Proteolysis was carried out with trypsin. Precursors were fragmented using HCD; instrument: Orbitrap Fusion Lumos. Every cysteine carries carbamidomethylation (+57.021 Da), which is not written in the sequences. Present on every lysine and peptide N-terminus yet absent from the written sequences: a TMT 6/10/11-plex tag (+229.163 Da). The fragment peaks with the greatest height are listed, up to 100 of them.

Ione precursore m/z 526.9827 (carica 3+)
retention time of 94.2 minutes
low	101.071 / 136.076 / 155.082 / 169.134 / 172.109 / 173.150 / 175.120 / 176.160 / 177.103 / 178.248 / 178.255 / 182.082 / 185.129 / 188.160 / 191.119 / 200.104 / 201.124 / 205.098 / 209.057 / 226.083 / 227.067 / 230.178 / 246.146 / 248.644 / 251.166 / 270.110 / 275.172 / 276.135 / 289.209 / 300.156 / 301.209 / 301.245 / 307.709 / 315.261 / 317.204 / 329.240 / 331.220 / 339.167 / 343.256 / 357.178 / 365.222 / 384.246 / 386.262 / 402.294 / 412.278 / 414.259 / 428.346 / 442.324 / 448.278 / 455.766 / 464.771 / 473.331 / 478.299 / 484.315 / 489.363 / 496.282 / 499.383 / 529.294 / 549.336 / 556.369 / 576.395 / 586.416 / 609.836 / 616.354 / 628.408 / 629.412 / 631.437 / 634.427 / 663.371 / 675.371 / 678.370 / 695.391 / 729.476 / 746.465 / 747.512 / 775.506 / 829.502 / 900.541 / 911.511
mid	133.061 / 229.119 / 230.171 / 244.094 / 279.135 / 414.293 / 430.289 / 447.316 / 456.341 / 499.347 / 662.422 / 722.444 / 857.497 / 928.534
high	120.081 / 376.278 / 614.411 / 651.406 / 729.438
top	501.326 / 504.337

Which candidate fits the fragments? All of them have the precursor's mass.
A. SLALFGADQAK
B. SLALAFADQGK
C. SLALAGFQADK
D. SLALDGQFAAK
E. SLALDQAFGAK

E
How many b and y ions match? 6 for A, 5 for B, 5 for C, 7 for D and 12 for E.

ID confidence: 0.99
Peak annotations: 376.278 [y1], 447.316 [y2], 504.337 [y3], 651.406 [y4], 722.444 [y5], 317.204 [b1], 430.289 [b2], 501.326 [b3], 614.411 [b4], 729.438 [b5], 857.497 [b6], 928.534 [b7], 412.278 [b2-H2O], 911.511 [b7-NH3], 289.209 [a1], 402.294 [a2], 473.331 [a3], 586.416 [a4], 829.502 [a6], 900.541 [a7], 172.109 [internal-QA-CO], 177.103 [internal-FG-CO], 185.129 [internal-LA], 200.104 [internal-QA], 201.124 [internal-LD-CO], 205.098 [internal-FG], 229.119 [internal-LD], 244.094 [internal-DQ], 276.135 [internal-AFG], 300.156 [internal-ALD], 357.178 [internal-LDQ], 101.071 [imm Q], 120.081 [imm F], 230.171 [tag ion]